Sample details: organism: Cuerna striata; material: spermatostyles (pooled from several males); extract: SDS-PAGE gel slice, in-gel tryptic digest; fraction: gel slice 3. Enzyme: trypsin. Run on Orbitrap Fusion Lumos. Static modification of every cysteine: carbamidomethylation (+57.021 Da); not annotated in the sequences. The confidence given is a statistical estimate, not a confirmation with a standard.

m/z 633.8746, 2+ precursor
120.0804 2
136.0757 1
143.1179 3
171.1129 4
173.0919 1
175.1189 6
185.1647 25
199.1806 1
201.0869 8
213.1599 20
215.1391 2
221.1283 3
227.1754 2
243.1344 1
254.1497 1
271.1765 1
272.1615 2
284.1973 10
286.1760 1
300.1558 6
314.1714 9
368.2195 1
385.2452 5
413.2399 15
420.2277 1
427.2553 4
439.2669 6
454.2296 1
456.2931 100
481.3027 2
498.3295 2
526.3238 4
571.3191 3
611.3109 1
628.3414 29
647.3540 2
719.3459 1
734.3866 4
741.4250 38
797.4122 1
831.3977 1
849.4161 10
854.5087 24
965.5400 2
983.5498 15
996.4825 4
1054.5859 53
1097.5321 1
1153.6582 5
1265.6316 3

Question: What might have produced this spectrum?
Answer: IVAEILGDPALR, 0.99

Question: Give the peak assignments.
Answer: 456.2931: y4; 1054.5859: y10; 741.4250: y7; 628.3414: y6; 185.1647: a2; 854.5087: y8; 213.1599: b2; 413.2399: b4; 983.5498: y9; 284.1973: b3; 314.1714: int. AEI; 201.0869: int. AE; 300.1558: int. VAE; 439.2669: y4-NH3; 175.1189: y1; 385.2452: a4; 1153.6582: y11; 427.2553: int. AEIL; 171.1129: int. VA; 526.3238: b5; 143.1179: int. VA-CO; 571.3191: y5; 498.3295: a5; 227.1754: int. IL; 215.1391: int. EI-CO; 965.5400: y9-H2O; 243.1344: int. EI; 173.0919: int. AE-CO; 199.1806: int. IL-CO; 611.3109: y6-NH3; 271.1765: y2-NH3